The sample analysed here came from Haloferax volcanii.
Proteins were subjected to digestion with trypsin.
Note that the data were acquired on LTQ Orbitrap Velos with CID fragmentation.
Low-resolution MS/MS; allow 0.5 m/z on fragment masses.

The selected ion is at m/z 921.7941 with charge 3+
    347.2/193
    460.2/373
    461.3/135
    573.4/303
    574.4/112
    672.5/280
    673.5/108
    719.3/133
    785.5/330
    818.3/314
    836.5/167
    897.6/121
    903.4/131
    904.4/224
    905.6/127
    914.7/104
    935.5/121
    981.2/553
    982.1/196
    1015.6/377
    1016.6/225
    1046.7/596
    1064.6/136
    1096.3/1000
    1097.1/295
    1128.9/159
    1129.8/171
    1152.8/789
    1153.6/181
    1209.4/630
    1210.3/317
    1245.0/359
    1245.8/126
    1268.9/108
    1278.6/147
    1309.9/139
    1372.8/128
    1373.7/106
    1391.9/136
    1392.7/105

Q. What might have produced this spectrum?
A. EVDYDDVVEDVIDELTELVLLAEK (99%)

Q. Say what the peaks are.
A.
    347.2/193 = y3
    460.2/373 = y4
    461.3/135 = y4+i
    573.4/303 = y5
    574.4/112 = y5+i
    672.5/280 = y6
    673.5/108 = y6+i
    719.3/133 = b6-18
    785.5/330 = y7
    818.3/314 = b14^2 or b7-18
    836.5/167 = b7
    897.6/121 = y8-17
    903.4/131 = unknown
    904.4/224 = unknown
    905.6/127 = unknown
    914.7/104 = y8
    935.5/121 = b8
    981.2/553 = b17-18^2
    982.1/196 = unknown
    1015.6/377 = y9
    1016.6/225 = y9+i
    1046.7/596 = b18^2
    1064.6/136 = unknown
    1096.3/1000 = b19^2
    1097.1/295 = unknown
    1128.9/159 = y10 or y20^2
    1129.8/171 = unknown
    1152.8/789 = b20^2
    1153.6/181 = unknown
    1209.4/630 = b21^2
    1210.3/317 = unknown
    1245.0/359 = b22^2
    1245.8/126 = unknown
    1268.9/108 = unknown
    1278.6/147 = b11
    1309.9/139 = unknown
    1372.8/128 = y12
    1373.7/106 = y12+i
    1391.9/136 = unknown
    1392.7/105 = unknown

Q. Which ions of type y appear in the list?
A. y3, y4, y5, y6, y7, y8, y9 and y12.

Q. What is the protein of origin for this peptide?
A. Probable bifunctional folylpolyglutamate synthase/dihydropteroate synthase (folCP, D4GW05), residues 704 to 727.